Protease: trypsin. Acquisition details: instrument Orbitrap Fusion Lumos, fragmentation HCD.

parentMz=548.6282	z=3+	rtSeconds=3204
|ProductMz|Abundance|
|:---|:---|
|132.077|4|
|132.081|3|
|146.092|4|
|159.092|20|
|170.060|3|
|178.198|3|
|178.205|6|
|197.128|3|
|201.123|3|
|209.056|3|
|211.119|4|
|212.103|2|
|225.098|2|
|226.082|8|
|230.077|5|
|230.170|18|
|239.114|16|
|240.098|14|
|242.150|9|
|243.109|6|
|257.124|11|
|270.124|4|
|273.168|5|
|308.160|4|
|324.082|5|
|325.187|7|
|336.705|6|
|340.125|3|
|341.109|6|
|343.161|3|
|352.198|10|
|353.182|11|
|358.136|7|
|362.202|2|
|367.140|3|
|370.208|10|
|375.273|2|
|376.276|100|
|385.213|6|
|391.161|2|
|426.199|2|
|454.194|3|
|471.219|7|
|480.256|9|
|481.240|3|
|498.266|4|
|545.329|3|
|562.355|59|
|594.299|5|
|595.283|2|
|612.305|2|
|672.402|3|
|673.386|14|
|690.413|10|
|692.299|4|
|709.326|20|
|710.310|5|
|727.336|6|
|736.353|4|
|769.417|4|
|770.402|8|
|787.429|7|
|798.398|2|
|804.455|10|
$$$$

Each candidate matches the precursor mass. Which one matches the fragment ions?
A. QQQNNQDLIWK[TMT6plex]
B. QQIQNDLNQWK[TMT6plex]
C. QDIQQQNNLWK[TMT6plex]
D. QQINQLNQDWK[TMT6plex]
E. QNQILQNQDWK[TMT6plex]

(B)
Ion matches (b and y): 3 for A, 9 for B, 2 for C, 5 for D and 3 for E.

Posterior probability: 0.99
Ion assignments: imm(W) = 159.092 | ND internal = 230.077 | cleaved tag = 230.170 | b2-H2O = 239.114 | b2-NH3 = 240.098 | QI internal = 242.150 | QN internal = 243.109 | b2 = 257.124 | y2-NH3++ = 273.168 | NDL internal = 343.161 | b3-H2O = 352.198 | b3-NH3 = 353.182 | QND internal = 358.136 | b3 = 370.208 | y1 = 376.276 | IQND internal = 471.219 | b4-H2O = 480.256 | b4-NH3 = 481.240 | b4 = 498.266 | y2-NH3 = 545.329 | y2 = 562.355 | b5-H2O = 594.299 | b5-NH3 = 595.283 | b5 = 612.305 | y3-H2O = 672.402 | y3-NH3 = 673.386 | y3 = 690.413 | b6-H2O = 709.326 | b6-NH3 = 710.310 | b6 = 727.336 | y4-NH3 = 787.429 | y4 = 804.455